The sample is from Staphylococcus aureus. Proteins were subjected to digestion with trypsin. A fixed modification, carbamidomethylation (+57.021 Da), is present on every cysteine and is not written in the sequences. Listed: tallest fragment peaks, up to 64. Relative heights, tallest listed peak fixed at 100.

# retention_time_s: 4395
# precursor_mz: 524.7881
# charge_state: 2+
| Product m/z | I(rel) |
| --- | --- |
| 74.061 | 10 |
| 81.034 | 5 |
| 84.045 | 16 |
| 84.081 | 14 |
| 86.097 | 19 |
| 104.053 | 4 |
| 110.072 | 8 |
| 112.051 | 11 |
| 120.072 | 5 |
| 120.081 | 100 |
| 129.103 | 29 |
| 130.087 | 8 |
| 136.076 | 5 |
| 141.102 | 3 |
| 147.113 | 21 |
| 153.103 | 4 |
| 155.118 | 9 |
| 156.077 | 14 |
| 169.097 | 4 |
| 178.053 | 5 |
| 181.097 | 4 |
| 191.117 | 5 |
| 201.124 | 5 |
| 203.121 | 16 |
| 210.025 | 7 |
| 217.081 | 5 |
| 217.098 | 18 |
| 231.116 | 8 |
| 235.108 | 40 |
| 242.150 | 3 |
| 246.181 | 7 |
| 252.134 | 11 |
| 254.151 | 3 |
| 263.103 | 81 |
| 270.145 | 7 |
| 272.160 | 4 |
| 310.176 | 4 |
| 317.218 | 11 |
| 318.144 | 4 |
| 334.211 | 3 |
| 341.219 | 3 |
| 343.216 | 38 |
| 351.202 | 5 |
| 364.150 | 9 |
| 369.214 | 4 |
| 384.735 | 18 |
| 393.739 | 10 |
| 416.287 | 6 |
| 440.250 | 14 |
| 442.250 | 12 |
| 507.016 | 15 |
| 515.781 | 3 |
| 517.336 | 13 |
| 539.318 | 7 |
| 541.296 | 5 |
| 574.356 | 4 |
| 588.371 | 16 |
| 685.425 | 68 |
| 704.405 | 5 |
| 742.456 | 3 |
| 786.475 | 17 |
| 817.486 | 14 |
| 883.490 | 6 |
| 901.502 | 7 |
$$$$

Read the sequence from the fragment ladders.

Neutral mass 1047.562 Da (precursor m/z 524.7881, 2+).

Stepping through the y ions from the C-terminus, beginning from water plus a proton (19.018):
y1 147.113: +128.095 = K
y2 246.181: +99.068 = V
y3 317.218: +71.037 = A
y4 416.287: +99.069 = V
y5 517.336: +101.049 = T
y6 588.371: +71.035 = A
y7 685.425: +97.054 = P
y8 786.475: +101.050 = T
y9 901.502: +115.027 = D
The last y ion falls 147.07 short of MH+, which corresponds to F

b ladder as read from the N-terminus, with a proton (1.007) as the base:
b2 263.103: +262.096 = perhaps D + F, or M + M (order unknown)
b3 364.150: +101.047 = T

This spectrum was matched to FDTPATVAVK, which has a computed mass of 1047.560 Da.

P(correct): 99%
Fragment assignments:
74.061	imm T
84.081	imm K-NH3
120.081	imm F
129.103	y1-H2O
130.087	y1-NH3
141.102	int. PA-CO
147.113	y1
169.097	int. PA
201.124	int. TV
217.081	int. DT
235.108	a2
246.181	y2
252.134	int. TPA-H2O
254.151	int. ATV-H2O
263.103	b2
270.145	int. TPA
272.160	int. ATV
317.218	y3
334.211	y7-H2O^2
343.216	y7^2
364.150	b3
369.214	int. PATV
384.735	y8-H2O^2
393.739	y8^2
416.287	y4
440.250	int. PATVA
442.250	y9-H2O^2
515.781	parent-H2O^2
517.336	y5
539.318	int. PATVAV
588.371	y6
685.425	y7
786.475	y8
883.490	y9-H2O
901.502	y9